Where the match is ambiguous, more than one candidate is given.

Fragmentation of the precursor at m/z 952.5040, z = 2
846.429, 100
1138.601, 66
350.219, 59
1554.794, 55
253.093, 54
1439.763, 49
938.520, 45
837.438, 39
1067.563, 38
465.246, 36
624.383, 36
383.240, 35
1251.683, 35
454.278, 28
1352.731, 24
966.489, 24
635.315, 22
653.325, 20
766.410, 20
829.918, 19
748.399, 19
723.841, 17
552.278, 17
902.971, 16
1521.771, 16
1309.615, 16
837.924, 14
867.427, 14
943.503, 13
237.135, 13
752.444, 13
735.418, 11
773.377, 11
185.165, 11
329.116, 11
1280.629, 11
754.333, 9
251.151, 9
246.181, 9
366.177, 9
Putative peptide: VLHN[Deamidated]STLAEWQGLAHVK
Probability: 99%
Next best: none in contention
Modified residues: deamidation on N4; Monoisotopic mass: 1902.9952 Da; Precursor error: -0.9 ppm; Matched intensity: 88%; Cleavages seen: 14 of 16; Measured neutral mass: 1902.993 Da
Annotation:
846.429, 100 (y15²⁺)
1138.601, 66 (y10)
350.219, 59 (b3)
1554.794, 55 (y14)
253.093, 54 (int. HN[Deamidated])
1439.763, 49 (y13)
938.520, 45 (y8)
837.438, 39 (unassigned)
1067.563, 38 (y9)
465.246, 36 (b4)
624.383, 36 (y6)
383.240, 35 (y3)
1251.683, 35 (y11)
454.278, 28 (y4)
1352.731, 24 (y12)
966.489, 24 (b9)
635.315, 22 (b6-H2O)
653.325, 20 (b6)
766.410, 20 (b7)
829.918, 19 (b15²⁺)
748.399, 19 (b7-H2O)
723.841, 17 (unassigned)
552.278, 17 (b5)
902.971, 16 (y16²⁺)
1521.771, 16 (b14)
1309.615, 16 (unassigned)
837.924, 14 (unassigned)
867.427, 14 (unassigned)
943.503, 13 (precursor-H2O²⁺)
237.135, 13 (int. HV)
752.444, 13 (y7)
735.418, 11 (y7-NH3)
773.377, 11 (unassigned)
185.165, 11 (a2)
329.116, 11 (unassigned)
1280.629, 11 (b11)
754.333, 9 (unassigned)
251.151, 9 (int. LH)
246.181, 9 (y2)
366.177, 9 (int. LHN[Deamidated])

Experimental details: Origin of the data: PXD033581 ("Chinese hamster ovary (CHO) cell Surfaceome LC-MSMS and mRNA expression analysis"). Species of origin: Cricetulus griseus. Conditions of this sample: strain: CHO cells; material: cells; extract: cell surface capture N-glycopeptides (biotin hydrazide, streptavidin, PNGaseF release). Digestion: trypsin. The instrument in this experiment was Q Exactive HF-X.